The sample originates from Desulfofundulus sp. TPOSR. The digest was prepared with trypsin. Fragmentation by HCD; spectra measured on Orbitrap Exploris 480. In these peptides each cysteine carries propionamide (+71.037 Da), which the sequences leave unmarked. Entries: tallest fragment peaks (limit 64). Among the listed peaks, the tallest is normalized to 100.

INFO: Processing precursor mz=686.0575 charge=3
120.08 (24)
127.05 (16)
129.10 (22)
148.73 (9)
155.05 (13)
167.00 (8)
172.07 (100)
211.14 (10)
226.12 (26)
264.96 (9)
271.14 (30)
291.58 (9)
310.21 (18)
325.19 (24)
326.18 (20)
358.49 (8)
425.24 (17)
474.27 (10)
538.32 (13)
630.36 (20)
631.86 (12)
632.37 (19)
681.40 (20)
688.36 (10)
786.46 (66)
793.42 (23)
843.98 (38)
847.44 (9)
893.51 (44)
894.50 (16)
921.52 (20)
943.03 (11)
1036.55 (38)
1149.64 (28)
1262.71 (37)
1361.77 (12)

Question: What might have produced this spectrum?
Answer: GNVVDPLVLIDKYGVDAIR (99%)

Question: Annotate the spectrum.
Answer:
y4	474.27
y6	630.36
y7	793.42
y8	921.52
y9	1036.55
y10	1149.64
y11	1262.71
y11(2+)	631.86
y12	1361.77
y12(2+)	681.40
y14(2+)	786.46
y15(2+)	843.98
y16(2+)	893.51
y17(2+)	943.03
b2	172.07
b3	271.14
b12(2+)	632.37
b2-NH3	155.05
int(PL)	211.14
int(PLV)	310.21
int(DPL)	326.18
int(VDPL)	425.24